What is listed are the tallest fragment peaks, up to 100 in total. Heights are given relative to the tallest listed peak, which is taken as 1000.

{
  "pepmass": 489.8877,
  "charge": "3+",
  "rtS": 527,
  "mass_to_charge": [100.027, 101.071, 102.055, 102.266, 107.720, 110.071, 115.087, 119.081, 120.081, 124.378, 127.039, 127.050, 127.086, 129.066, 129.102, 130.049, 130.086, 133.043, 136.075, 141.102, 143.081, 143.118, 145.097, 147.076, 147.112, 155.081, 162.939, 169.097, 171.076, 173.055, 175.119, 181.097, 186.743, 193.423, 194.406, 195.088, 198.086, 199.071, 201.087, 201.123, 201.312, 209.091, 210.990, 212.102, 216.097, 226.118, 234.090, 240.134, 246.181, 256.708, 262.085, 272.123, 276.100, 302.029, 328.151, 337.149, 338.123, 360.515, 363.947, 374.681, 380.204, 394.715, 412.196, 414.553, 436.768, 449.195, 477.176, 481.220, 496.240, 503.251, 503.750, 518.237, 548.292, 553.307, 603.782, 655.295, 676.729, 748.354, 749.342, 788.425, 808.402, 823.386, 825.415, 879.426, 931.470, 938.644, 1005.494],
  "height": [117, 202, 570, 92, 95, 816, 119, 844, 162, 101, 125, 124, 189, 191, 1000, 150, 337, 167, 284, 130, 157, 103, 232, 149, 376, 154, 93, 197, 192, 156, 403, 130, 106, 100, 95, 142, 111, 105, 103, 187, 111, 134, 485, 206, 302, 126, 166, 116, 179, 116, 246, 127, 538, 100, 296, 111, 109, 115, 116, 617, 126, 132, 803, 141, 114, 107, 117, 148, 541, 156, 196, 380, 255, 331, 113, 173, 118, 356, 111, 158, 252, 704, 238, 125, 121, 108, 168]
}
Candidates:
1. TC[Carbamidomethyl]TNPAPAHGGKPC[Carbamidomethyl] (leaning, 80%)
Measured neutral mass: 1466.641 Da
Matched peaks:
immonium H	110.071
y8^2	412.196
y8	823.386
y10^2	496.240
y2	276.100
y5	518.237
y6^2	328.151
int PAHGGK	548.292
b2	262.085
y6	655.295
immonium C(cam)	133.043
a2	234.090
int HGGK	380.204
b4	477.176
int APA	240.134
y12^2	603.782

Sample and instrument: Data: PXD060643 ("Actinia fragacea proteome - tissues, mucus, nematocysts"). Sample origin: Actinia fragacea. The sample: extract: SDT buffer protein extract, trypsin digest. Digestion: trypsin. Setup: Q Exactive HF, HCD.